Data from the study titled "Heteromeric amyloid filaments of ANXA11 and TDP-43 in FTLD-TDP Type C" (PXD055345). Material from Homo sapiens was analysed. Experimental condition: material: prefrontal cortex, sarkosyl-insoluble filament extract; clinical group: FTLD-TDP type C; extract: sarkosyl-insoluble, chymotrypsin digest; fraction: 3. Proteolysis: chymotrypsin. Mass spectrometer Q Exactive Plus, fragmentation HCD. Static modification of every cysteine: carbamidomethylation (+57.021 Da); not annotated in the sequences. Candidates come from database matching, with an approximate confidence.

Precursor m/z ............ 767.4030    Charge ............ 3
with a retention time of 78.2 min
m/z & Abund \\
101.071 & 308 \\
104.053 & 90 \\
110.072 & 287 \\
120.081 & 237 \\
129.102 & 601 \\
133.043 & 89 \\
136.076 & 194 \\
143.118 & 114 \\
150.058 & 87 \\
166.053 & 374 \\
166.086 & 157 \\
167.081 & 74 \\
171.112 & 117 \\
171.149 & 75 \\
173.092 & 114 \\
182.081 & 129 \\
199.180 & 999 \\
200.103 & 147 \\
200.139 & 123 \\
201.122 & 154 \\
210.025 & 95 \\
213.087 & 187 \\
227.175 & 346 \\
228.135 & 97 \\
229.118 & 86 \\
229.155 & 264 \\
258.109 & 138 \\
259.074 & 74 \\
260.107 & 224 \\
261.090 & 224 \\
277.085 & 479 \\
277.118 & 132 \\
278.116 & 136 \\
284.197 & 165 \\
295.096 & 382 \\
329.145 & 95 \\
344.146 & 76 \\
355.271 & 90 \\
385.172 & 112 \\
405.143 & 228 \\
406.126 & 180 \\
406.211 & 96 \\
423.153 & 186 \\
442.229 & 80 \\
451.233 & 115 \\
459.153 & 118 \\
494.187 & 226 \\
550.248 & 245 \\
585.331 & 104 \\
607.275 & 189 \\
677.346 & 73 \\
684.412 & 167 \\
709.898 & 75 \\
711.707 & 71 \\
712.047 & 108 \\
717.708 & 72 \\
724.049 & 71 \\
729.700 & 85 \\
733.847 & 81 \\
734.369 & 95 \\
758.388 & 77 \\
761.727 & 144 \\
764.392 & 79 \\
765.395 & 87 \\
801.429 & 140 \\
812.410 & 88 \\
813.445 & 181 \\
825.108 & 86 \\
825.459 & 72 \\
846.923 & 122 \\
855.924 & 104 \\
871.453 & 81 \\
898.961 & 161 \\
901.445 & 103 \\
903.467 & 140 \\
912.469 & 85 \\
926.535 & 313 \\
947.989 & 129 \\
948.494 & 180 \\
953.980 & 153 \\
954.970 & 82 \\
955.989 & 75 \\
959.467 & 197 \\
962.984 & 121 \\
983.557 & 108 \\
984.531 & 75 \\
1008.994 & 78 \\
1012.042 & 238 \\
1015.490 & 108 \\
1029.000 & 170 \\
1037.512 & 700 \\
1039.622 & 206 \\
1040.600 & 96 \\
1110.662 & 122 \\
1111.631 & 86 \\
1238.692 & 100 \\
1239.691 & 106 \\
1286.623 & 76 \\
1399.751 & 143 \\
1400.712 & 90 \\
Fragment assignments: 150.058 = y1 +M | 278.116 = y2 +Q | 406.211 = y3 +K | 764.392 = y7 | 901.445 = y8 +H | 451.233 = y8++ | 959.467 = y18++ | 1008.994 = y19++ +V | 1037.512 = y20++ +G | 729.700 = y21+++ +I | 227.175 = b2 +LI | 284.197 = b3 +G | 1399.751 = b14 | 812.410 = b16++ +HS | 855.924 = b17++ +S | 912.469 = b18++ +I | 947.989 = b19++ +A | 1012.042 = b20++ +K | 260.107 = y2-H2O | 261.090 = y2-NH3 | 442.229 = y8-H2O++ | 1029.000 = y20-NH3++ | 846.923 = b17-H2O++ | 903.467 = b18-H2O++ | 199.180 = a2 | 761.727 = prec-NH3+++ | 101.071 = imm Q | 104.053 = imm M | 110.072 = imm H | 133.043 = imm C(cam) | 948.494 = b19++ 13C
Hits:
1) LIGVSSDRGLCGAIHSSIAKQM (confidence 99%)
Elemental formula: C96H166N30O31S2
Monoisotopic mass: 2299.1777 Da
Mass error: +4.1 ppm
Bond coverage: 12 of 21
Specificity: one end was not made by the enzyme